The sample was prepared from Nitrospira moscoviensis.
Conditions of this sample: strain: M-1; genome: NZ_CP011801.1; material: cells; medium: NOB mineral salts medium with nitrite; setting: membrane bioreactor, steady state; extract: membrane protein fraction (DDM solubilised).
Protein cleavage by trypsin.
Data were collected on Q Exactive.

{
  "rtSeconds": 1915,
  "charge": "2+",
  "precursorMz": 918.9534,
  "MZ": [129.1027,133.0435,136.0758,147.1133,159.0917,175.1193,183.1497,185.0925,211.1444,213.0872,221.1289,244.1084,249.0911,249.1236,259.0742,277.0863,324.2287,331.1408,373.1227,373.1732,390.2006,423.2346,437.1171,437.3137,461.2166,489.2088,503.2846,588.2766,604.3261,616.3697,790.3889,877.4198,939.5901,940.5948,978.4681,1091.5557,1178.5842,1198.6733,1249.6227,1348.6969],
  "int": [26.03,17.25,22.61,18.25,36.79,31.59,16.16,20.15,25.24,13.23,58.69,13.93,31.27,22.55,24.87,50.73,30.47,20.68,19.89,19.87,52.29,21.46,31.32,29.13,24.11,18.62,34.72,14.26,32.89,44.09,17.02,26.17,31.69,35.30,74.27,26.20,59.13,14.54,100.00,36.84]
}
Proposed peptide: ASSGWVASITSGEGLVC[Carbamidomethyl]R [0.99]
PTMs: carbamidomethylation on C17; Elemental formula: C77H125N23O27S; Theoretical neutral mass: 1835.8836 Da; Explained intensity: 43%; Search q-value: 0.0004; Source protein: TIGR00266 family protein (NITMOv2_4561, A0A0K2GJ25); Protein positions: 181-198; Taxon: Nitrospira moscoviensis; Measured neutral mass: 1835.892 Da; Order taken from the database: A1-W5, G12-E13, G14-C17
Marked peaks:
133.0435 immonium C(cam)
159.0917 immonium W
175.1193 y1
331.1408 int. SGW
461.2166 a5
489.2088 b5
588.2766 b6
604.3261 y5
790.3889 y7
877.4198 y8
978.4681 y9
1091.5557 y10
1178.5842 y11
1249.6227 y12
1348.6969 y13